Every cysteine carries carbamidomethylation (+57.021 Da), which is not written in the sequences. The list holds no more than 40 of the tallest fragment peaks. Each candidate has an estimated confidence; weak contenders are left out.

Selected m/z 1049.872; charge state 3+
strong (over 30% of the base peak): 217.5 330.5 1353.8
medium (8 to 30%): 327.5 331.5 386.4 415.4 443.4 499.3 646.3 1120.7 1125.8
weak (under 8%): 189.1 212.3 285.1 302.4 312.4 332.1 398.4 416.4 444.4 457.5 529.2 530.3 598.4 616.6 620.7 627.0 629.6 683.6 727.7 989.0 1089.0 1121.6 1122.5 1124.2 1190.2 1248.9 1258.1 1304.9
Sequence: SELLPNDMASLGTTALQFHPAGPLQTPSPR at M+1 0.35 / SELLPNDMASLGTTALQ(deam)FHPAGPLQTPSPR 0.10 / SELLPNDMASLGTTALQFHPAGPLQ(deam)TPSPR 0.05
Precursor neutral mass: 3146.594 Da (M+1 peak)
What each peak is (top candidate): 217.5 b2, 302.4 a3, 312.4 b3-H2O, 330.5 b3, 415.4 a4, 443.4 b4, 444.4 b4 M+1, 629.6 y12(2+), 1089.0 y21(2+), 1120.7 y11, 1121.6 y11 M+1, 1258.1 y12

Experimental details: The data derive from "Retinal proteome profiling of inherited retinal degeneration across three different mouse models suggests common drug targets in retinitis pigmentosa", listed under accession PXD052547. Sample source (organism): Mus musculus. Recorded for this sample: material: retina; genotype: RhoP23H/WT heterozygous; health: retinitis pigmentosa model (autosomal dominant). Digest: trypsin. Peptides were fragmented with HCD and the spectra were recorded on Orbitrap Fusion Lumos. Fragment tolerance: 0.5 m/z.